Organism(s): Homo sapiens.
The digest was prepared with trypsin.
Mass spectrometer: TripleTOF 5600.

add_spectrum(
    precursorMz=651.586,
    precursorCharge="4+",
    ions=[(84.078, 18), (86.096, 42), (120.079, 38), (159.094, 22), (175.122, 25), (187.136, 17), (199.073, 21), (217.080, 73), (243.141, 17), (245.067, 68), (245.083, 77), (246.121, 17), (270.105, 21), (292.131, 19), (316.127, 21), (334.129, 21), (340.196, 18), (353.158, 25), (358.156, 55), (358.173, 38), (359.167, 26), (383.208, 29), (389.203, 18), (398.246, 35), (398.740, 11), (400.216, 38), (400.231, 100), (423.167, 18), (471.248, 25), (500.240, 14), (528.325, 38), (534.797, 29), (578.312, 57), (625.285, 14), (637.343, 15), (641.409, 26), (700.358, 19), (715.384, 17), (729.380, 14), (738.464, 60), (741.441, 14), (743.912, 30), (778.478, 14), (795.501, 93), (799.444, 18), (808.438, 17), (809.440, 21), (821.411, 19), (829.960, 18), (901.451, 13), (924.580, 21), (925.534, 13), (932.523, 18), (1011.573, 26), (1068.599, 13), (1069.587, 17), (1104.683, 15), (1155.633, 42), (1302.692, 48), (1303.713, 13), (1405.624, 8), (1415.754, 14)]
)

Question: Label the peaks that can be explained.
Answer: y1 (175.122), y4 (400.231), y5 (528.325), y6 (641.409), y7 (738.464), y8 (795.501), y8²⁺ (398.246), y10 (1011.573), y11 (1068.599), y11²⁺ (534.797), y12 (1155.633), y12²⁺ (578.312), y13 (1302.692), y14 (1415.754), y15²⁺ (743.912), y16²⁺ (808.438), y17²⁺ (901.451), b2 (245.083), b3 (358.156), b4 (471.248), b6 (715.384), y4-NH3 (383.208), a2 (217.080), int. FSG (292.131), immonium L/I (86.096), immonium F (120.079), immonium W (159.094)

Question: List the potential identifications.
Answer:
1) DELLFPSWEALFSGSEGPLKPGAR (very high, 99%)

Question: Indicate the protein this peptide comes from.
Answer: Collagen alpha-1(XVIII) chain (COL18A1, P39060), residues 1647 to 1670.

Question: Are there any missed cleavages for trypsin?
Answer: No missed sites.